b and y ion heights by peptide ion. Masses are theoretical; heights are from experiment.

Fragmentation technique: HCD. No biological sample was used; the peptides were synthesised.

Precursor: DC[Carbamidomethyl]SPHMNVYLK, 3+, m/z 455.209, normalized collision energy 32
147.113 50 <y1>, 212.134 3 <y3 2+>, 260.197 50 <y2>, 261.668 3 <y4 2+>, 276.065 10 <b2>
423.260 56 <y3>, 452.739 100 <y7 2+>, 501.265 96 <y8 2+>, 522.329 12 <y4>, 544.781 14 <y9 2+>
636.372 23 <y5>, 728.249 2 <b6>, 767.412 46 <y6>, 904.471 19 <y7>, 941.360 3 <b8>
1001.524 6 <y8>

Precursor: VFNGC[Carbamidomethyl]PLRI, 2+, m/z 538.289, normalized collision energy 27
132.102 4 <y1>, 247.144 24 <b2>, 288.203 4 <y2>, 361.187 5 <b3>, 415.221 3 <y7 2+>
418.208 2 <b4>, 488.755 7 <y8 2+>, 498.340 35 <y4>, 658.370 10 <y5>, 715.392 35 <y6>
829.435 100 <y7>, 976.503 18 <y8>

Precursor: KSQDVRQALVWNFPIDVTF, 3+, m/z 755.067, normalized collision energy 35
166.086 72 <y1>, 216.134 2 <b2>, 267.134 93 <y2>, 344.193 1 <b3>, 366.202 1 <y3>
457.246 6 <b8 2+>, 459.220 10 <b4>, 513.788 21 <b9 2+>, 558.288 4 <b5>, 563.322 51 <b10 2+>
656.362 22 <b11 2+>, 691.366 6 <y6>, 713.383 100 <b12 2+>, 714.389 13 <b6>, 786.918 70 <b13 2+>
835.444 6 <b14 2+>, 838.435 2 <y7>, 842.448 3 <b7>, 891.986 2 <b15 2+>, 913.485 5 <b8>
949.500 22 <b16 2+>, 999.034 3 <b17 2+>, 1026.569 12 <b9>, 1125.637 24 <b10>, 1311.717 5 <b11>
1425.760 1 <b12>

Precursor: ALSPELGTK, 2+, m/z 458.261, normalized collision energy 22
147.113 1 <y1>, 185.128 92 <b2>, 272.160 35 <b3>, 305.182 4 <y3>, 322.684 25 <y6 2+>
366.200 81 <y7 2+>, 418.266 4 <y4>, 422.742 4 <y8 2+>, 547.309 3 <y5>, 644.361 48 <y6>
731.393 100 <y7>, 844.477 1 <y8>

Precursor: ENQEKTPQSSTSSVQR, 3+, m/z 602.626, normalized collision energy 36
175.119 19 <y1>, 244.093 7 <b2>, 303.178 9 <y2>, 372.151 4 <b3>, 402.246 13 <y3>
414.198 4 <b7 2+>, 489.278 45 <y4>, 501.194 3 <b4>, 538.770 21 <y10 2+>, 576.310 89 <y5>
589.294 3 <y11 2+>, 653.341 6 <y12 2+>, 677.358 64 <y6>, 717.863 4 <y13 2+>, 730.337 10 <b6>
764.390 59 <y7>, 851.422 100 <y8>, 979.480 10 <y9>, 1076.533 41 <y10>, 1177.581 7 <y11>

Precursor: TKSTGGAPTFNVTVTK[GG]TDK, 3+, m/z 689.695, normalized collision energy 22
147.113 3 <y1>, 230.150 16 <b2>, 262.140 2 <y2>, 317.182 3 <b3>, 353.690 3 <y5 2+>
363.187 7 <y3>, 403.224 4 <y6 2+>, 453.748 13 <y7 2+>, 474.743 4 <b10 2+>, 503.282 9 <y8 2+>
531.764 31 <b11 2+>, 532.273 14 <b6>, 560.304 6 <y9 2+>, 581.299 31 <b12 2+>, 603.310 16 <b7>
605.325 9 <y4>, 631.822 16 <b13 2+>, 633.838 6 <y10 2+>, 684.362 37 <y11 2+>, 706.373 52 <y5>
731.880 5 <b15 2+>, 732.888 12 <y12 2+>, 801.410 12 <b9>, 805.441 35 <y6>, 825.428 5 <y15 2+>
852.949 5 <b16 2+>, 906.489 100 <y7>, 919.468 30 <y17 2+>, 948.479 12 <b10>, 960.987 6 <b18 2+>
1005.557 16 <y8>, 1062.521 20 <b11>, 1119.600 11 <y9>, 1161.590 12 <b12>

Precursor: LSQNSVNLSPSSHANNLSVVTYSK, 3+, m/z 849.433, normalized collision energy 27
147.113 3 <y1>, 201.123 8 <b2>, 234.145 7 <y2>, 329.182 5 <b3>, 397.208 9 <y3>
443.225 9 <b4>, 498.256 17 <y4>, 530.257 9 <b5>, 597.324 9 <y5>, 598.320 2 <y11 2+>
629.325 4 <b6>, 666.849 5 <y12 2+>, 696.393 2 <y6>, 710.365 3 <y13 2+>, 743.368 6 <b7>
753.881 4 <y14 2+>, 783.425 20 <y7>, 802.407 72 <y15 2+>, 845.923 100 <y16 2+>, 856.452 8 <b8>
882.437 3 <b17 2+>, 896.509 2 <y8>, 902.465 31 <y17 2+>, 943.484 3 <b9>, 959.487 100 <y18 2+>
1009.021 39 <y19 2+>, 1010.552 7 <y9>, 1052.537 43 <y20 2+>, 1109.559 50 <y21 2+>, 1124.595 8 <y10>
1157.077 2 <b22 2+>, 1173.588 6 <y22 2+>, 1195.632 7 <y11>, 1214.601 2 <b12>, 1217.104 6 <y23 2+>
1332.691 3 <y12>, 1603.807 9 <y15>, 1690.839 3 <y16>

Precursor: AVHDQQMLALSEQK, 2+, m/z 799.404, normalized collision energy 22
147.113 3 <y1>, 275.171 8 <y2>, 308.172 13 <b3>, 404.214 4 <y3>, 423.199 10 <b4>
491.246 15 <y4>, 551.257 6 <b5>, 604.330 8 <y5>, 675.367 12 <y6>, 679.316 7 <b6>
714.351 100 <y12 2+>, 763.885 5 <y13 2+>, 788.451 6 <y7>, 810.356 6 <b7>, 919.492 7 <y8>
923.440 9 <b8>, 994.477 12 <b9>, 1047.550 6 <y9>, 1107.562 13 <b10>, 1175.609 8 <y10>
1194.594 3 <b11>, 1290.636 16 <y11>, 1323.636 6 <b12>, 1427.695 2 <y12>, 1451.695 3 <b13>